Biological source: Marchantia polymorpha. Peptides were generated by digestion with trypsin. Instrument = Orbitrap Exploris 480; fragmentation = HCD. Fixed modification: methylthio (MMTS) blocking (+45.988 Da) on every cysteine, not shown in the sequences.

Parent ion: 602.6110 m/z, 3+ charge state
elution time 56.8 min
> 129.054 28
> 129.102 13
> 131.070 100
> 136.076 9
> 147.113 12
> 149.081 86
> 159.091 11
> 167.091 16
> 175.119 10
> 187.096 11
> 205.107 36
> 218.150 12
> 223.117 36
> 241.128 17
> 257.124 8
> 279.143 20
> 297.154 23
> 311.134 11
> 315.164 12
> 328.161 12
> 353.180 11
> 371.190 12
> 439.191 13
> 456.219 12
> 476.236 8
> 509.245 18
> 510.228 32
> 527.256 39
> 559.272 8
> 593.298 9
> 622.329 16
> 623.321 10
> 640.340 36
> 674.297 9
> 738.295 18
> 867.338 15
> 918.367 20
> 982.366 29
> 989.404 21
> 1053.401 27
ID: QQAQALLADEDM[+15.9949]EEAK (very strong, 99%)
Chemical formula: C73H120N20O31S
Calculated mass: 1804.8149 Da
Error: -2.1 ppm
Share of listed intensity explained: 46%
Bond coverage: 12 of 15
Protein match: dynamin GTPase (AXG93_1838s1110, A0A176WGT2)
Residues: 12-27
Observed mass: 1804.811 Da
Termini: one end was not made by the enzyme
Residues the ladder does not order: D11-M12
Fragment assignments: [(527.26, "b5"), (640.34, "b6"), (510.23, "b5-NH3"), (982.37, "y8"), (1053.40, "y9"), (989.40, "y9-CH4SO"), (918.37, "y8-CH4SO"), (509.25, "b5-H2O"), (738.30, "y6"), (622.33, "b6-H2O"), (867.34, "y7"), (439.19, "b4-NH3"), (129.10, "y1-H2O"), (218.15, "y2"), (147.11, "y1"), (328.16, "b3"), (456.22, "b4"), (311.13, "b3-NH3"), (674.30, "y6-CH4SO"), (559.27, "y5-CH4SO"), (476.24, "y4"), (257.12, "b2")]